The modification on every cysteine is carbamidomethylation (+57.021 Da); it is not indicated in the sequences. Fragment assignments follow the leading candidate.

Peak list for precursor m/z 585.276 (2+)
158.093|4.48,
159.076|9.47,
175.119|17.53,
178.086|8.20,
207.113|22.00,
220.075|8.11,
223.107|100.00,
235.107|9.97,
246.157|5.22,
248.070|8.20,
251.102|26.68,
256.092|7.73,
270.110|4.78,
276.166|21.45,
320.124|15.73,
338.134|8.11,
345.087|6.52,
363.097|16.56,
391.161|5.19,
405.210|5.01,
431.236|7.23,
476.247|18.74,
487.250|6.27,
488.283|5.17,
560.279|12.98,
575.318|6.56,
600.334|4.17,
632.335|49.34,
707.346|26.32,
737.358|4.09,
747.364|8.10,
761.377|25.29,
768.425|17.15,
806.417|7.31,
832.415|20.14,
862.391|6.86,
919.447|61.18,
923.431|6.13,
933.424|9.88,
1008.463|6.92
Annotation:
y1 +R	175.12
y2 +T	276.17
y3 +E	405.21
y4 +A	476.25
y5 +V	575.32
y6 +G	632.34
y7 +E	761.38
y8 +A	832.42
y9 +S	919.45
b2 +SY	251.10
b3 +S	338.13
y1-NH3	158.09
b3-H2O	320.12
b4-H2O	391.16
a2	223.11
internal SA	159.08
First choice: SYSAEGVAETR (prob. 0.99)
Mods: none
Monoisotopic mass: 1168.5360 Da
Share of listed intensity explained: 64%
Backbone bonds with an ion: 9 of 10
Protein match: Cyclic nucleotide-binding protein (SPO0395, Q5LWE7)
Protein positions: 65-75
Measured neutral mass: 1168.537 Da
Order taken from the database: S1-Y2
Looks chimeric with: AYADGSDLEAR [z=2] - b2 235.11, y2 246.16, y4 488.28, y7 747.36, y8 862.39, y9 933.42

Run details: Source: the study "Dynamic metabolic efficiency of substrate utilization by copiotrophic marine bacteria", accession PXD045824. The study's record names Alteromonas macleodii and Ruegeria pomeroyi DSS-3. Experimental condition: strain: DSS-3; material: cells; medium: acetate. The peptides result from digestion with trypsin. Mass spectrometer: Orbitrap Fusion.